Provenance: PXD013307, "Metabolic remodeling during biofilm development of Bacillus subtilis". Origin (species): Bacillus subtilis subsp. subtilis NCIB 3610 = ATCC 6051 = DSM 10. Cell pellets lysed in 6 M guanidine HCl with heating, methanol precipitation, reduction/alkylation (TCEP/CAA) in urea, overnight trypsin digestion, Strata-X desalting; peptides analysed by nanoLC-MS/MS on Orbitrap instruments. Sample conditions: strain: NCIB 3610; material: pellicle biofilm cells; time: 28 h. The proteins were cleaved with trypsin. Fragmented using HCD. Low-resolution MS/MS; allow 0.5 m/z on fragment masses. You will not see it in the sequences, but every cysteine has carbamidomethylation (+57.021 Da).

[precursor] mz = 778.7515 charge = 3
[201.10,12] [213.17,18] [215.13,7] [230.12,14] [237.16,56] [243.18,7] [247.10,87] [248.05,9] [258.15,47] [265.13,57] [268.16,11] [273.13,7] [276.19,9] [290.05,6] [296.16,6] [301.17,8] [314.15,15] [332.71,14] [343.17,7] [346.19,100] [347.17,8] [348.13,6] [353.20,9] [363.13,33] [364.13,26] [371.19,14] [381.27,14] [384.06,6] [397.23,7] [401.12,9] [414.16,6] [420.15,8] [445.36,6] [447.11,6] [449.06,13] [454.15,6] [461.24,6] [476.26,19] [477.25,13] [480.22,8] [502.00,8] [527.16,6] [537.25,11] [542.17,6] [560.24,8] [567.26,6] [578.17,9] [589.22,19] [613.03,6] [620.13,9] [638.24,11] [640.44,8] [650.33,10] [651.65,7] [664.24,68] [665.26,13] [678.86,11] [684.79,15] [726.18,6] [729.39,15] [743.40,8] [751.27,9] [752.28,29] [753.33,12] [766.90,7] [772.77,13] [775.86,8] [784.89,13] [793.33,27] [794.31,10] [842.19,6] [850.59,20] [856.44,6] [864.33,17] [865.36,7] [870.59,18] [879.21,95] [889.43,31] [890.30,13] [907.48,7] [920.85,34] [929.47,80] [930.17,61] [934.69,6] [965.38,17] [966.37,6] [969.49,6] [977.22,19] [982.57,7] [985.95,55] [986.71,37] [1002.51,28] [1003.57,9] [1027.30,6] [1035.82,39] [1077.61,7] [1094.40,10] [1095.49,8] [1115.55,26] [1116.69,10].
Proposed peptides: {"TGVIPAVIVGIGYETAEPFSSAR": 0.99}
Modified residues: none
Chemical formula: C106H168N26O33
Theoretical neutral mass: 2333.2267 Da
Error: +2.6 ppm
Bonds covered: 14 of 22
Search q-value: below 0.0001
Stretches of unproven order: T1-V3, P5-V7, I11-G12, S20-R23
Labelled peaks: 230.12 a(3) | 258.15 b(3) | 332.71 y(6) 2+ | 353.20 b(4)-H2O | 371.19 b(4) | 397.23 y(7) 2+ | 420.15 y(4) | 567.26 y(5) | 638.24 b(7) | 664.24 y(6) | 665.26 y(6) iso1 | 751.27 b(8) | 772.77 parent-H2O 3+ | 793.33 y(7) | 794.31 y(7) iso1 | 850.59 b(9) | 864.33 y(8) | 865.36 y(8) iso1 | 889.43 b(10)-H2O or y(17)-H2O 2+ | 907.48 b(10) | 965.38 y(9) | 966.37 y(9) iso1 | 982.57 y(19) 2+ | 1077.61 b(12) | 1094.40 y(10) | 1095.49 y(10) iso1